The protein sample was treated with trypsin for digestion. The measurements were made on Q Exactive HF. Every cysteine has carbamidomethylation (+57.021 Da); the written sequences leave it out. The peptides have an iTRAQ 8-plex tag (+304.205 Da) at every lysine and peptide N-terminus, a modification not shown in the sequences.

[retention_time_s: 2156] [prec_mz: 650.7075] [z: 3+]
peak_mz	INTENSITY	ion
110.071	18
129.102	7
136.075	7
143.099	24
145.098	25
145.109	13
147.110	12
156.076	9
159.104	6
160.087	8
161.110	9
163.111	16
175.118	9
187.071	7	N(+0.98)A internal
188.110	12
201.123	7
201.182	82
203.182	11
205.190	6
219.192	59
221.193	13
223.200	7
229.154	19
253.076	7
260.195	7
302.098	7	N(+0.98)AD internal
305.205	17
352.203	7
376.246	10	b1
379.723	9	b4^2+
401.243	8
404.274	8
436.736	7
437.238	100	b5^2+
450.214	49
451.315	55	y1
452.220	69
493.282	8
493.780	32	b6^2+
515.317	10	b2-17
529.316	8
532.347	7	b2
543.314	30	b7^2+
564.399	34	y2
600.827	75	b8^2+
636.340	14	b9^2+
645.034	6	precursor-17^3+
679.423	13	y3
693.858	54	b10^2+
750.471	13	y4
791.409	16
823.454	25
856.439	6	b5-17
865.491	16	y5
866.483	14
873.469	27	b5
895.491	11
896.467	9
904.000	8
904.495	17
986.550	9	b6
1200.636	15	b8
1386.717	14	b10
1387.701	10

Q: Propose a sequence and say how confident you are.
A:
* ARPEDIVN(+0.98)ADLK (confidence 0.99)